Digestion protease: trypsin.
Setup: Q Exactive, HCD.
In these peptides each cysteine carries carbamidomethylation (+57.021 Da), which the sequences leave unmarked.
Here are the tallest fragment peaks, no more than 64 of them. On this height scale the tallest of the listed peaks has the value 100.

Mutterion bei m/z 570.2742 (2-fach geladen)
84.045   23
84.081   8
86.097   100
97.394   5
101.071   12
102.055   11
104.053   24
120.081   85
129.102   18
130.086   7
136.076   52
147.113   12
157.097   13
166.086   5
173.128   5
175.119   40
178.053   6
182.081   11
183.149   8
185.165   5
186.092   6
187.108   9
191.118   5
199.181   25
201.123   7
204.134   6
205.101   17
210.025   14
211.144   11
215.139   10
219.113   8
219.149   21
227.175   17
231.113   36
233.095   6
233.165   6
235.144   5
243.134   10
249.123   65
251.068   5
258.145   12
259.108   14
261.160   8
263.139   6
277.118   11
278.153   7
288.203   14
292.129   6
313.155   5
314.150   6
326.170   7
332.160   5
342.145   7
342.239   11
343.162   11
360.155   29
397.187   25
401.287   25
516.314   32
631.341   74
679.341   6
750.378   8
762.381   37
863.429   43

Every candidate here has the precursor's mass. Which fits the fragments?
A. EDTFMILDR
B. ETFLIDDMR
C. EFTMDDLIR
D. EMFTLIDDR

The answer is C. The number of matched b and y ions is 2 for A, 2 for B, 8 for C and 2 for D.

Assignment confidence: confident, 99%
What each peak is: 84.045: E-H2O immonium; 86.097: L/I immonium; 102.055: a1; 104.053: M immonium; 120.081: F immonium; 175.119: y1; 199.181: internal LI-CO; 205.101: internal TM-CO; 227.175: internal LI; 233.095: internal TM; 249.123: a2; 259.108: b2-H2O; 277.118: b2; 288.203: y2; 360.155: b3-H2O; 401.287: y3; 516.314: y4; 631.341: y5; 762.381: y6; 863.429: y7